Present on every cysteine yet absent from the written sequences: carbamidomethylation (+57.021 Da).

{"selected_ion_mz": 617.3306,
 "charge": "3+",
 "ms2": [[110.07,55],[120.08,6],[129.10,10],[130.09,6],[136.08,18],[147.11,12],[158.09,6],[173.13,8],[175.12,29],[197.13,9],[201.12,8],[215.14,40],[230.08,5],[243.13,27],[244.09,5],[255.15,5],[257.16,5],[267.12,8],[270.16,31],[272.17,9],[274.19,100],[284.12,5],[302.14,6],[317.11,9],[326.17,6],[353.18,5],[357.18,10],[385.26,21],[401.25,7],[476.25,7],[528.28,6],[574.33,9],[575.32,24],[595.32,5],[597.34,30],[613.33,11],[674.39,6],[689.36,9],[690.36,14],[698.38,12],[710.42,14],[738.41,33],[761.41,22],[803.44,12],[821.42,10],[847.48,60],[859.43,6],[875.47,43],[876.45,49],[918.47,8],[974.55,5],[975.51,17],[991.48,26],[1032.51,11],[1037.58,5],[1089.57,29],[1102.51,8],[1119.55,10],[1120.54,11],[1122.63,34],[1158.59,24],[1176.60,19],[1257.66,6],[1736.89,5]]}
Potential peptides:
1. LEERPLHVDSVVSDVR 99%
Mods: none
Matched intensity: 59%
Backbone bonds with an ion: 12 of 15
Protein's organism: Spodoptera frugiperda
Order not shown by the fragments: E3-R4, S13-D14
Assignments:
| m/z | ion |
|---|---|
| 110.07 | H immonium |
| 158.09 | y1-NH3 |
| 175.12 | y1 |
| 215.14 | a2 |
| 243.13 | b2 |
| 257.16 | y2-NH3 |
| 274.19 | y2 |
| 284.12 | internal-VDS-H2O |
| 302.14 | internal-VDS |
| 476.25 | y4 |
| 528.28 | b4 |
| 613.33 | y11++ |
| 674.39 | y6 |
| 710.42 | a6 |
| 738.41 | b6 |
| 761.41 | y7 |
| 847.48 | a7 |
| 875.47 | b7 |
| 876.45 | y8 |
| 974.55 | b8 |
| 975.51 | y9 |
| 1089.57 | b9 |
| 1158.59 | b10-H2O |
| 1176.60 | b10 |
| 1257.66 | b11-H2O |
| 1736.89 | y15 |

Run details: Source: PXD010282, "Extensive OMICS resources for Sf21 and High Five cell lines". The study covers Spodoptera frugiperda and Trichoplusia ni. Sample details: strain: Sf21; material: cells; extract: tryptic peptides, high pH reversed-phase prefractionated; method: MaxQuant Andromeda peak list, HCD FTMS. The proteins underwent trypsin digestion. Multiply charged fragments may be listed at their singly charged m/z, since the data were charge-deconvoluted.